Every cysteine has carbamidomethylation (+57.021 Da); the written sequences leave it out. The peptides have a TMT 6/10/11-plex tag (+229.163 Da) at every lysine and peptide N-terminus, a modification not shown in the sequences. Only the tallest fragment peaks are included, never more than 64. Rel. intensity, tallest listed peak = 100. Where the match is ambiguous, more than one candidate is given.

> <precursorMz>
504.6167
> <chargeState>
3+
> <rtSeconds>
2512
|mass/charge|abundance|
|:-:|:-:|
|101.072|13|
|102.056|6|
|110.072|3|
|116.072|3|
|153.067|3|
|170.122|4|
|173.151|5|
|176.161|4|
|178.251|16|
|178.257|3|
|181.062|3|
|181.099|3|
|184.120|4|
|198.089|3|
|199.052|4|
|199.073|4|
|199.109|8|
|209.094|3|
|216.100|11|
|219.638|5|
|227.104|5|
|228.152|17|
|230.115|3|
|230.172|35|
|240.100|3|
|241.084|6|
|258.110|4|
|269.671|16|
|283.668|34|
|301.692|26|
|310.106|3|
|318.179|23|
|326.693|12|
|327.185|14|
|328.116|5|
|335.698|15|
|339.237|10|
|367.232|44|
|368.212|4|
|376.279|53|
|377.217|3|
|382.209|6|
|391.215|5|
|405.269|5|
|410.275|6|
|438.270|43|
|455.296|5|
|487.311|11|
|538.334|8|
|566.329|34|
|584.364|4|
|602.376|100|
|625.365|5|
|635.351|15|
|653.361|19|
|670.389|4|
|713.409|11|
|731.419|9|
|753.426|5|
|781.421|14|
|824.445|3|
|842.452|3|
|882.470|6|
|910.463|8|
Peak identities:
ion	m/z
y1 +K	376.279
y3 +PE	602.376
y3++	301.692
y4 +E	731.419
b1 +H	367.232
b1++	184.120
b2 +A	438.270
b2++	219.638
b3 +Q	566.329
b3++	283.668
b4 +S	653.361
b4++	327.185
b5 +Q	781.421
b5++	391.215
b6 +E	910.463
y2-H2O	487.311
y3-H2O	584.364
y4-H2O	713.409
y5-NH3	842.452
b4-H2O	635.351
b4-H2O++	318.179
b5-H2O++	382.209
a1	339.237
a2	410.275
a3	538.334
a4	625.365
a5	753.426
a6	882.470
internal QS-H2O	198.089
internal EP-CO	199.109
internal EP-H2O	209.094
internal QS	216.100
internal EP	227.104
internal QE-CO	230.115
internal QE-H2O	240.100
internal QE	258.110
Q immonium	101.072
E immonium	102.056
H immonium	110.072
cleaved tag	230.172
Candidate: HAQSQEPEK
P(correct): 99%
Could also be: none
Elemental formula: C59[13C]8H108N16[15N]2O21
Precursor error: +9.1 ppm
Matched intensity: 80%
Bonds covered: 7 of 8
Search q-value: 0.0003
Protein match: Formamidopyrimidine-DNA glycosylase (mutM, B8FU83)
Precursor neutral mass: 1510.828 Da
Termini: one end was not made by the enzyme

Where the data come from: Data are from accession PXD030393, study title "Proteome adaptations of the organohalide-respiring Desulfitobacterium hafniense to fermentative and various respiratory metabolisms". The sample derives from Desulfitobacterium hafniense DCB-2. The sample: strain: DCB-2; material: cells; extract: OFF-Gel peptide fraction; fraction: 05. Proteins were digested with trypsin. Spectra were recorded on Orbitrap Fusion Lumos using HCD fragmentation.